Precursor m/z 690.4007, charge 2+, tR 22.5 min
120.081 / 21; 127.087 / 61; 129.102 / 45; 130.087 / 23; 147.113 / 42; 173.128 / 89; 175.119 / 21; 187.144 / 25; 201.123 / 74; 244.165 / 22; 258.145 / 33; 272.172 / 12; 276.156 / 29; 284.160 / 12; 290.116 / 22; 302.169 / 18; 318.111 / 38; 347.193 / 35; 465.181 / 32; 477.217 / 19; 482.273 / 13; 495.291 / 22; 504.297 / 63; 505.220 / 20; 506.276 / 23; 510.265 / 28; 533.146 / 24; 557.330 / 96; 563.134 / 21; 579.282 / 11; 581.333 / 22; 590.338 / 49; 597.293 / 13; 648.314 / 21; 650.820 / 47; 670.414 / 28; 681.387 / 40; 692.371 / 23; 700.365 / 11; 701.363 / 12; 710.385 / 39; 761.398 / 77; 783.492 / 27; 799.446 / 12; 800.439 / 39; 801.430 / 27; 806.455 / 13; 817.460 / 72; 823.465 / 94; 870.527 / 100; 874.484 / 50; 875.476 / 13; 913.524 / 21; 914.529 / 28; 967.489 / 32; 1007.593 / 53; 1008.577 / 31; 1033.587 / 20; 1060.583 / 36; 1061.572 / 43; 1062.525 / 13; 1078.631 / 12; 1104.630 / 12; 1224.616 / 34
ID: SLTAHSLLPLAEK
ID confidence: 99%
Mods: none | Chemical formula: C62H106N16O19 | Precursor error: +3.5 ppm | Bonds covered: 10 of 12 | Species: Homo sapiens
Marked peaks:
ion	m/z
y1	147.113
y2	276.156
y3	347.193
y5	557.330
y6	670.414
y7	783.492
y8	870.527
y9	1007.593
y9++	504.297
y10	1078.631
y11++	590.338
b2	201.123
b3	302.169
b5	510.265
b6	597.293
b7	710.385
b8	823.465
b10	1033.587
b11	1104.630
y1-H2O	129.102
y1-NH3	130.087
y2-H2O	258.145
y9-H2O++	495.291
y11-H2O++	581.333
b3-H2O	284.160
b6-H2O	579.282
b7-H2O	692.371
a2	173.128
a5	482.273
precursor-H2O++	681.387

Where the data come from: This one is from Homo sapiens. Recorded for this sample: run type: fraction series; strain: HEK293; material: cells; fraction: 14. Protease used: trypsin. Fragmentation method: HCD.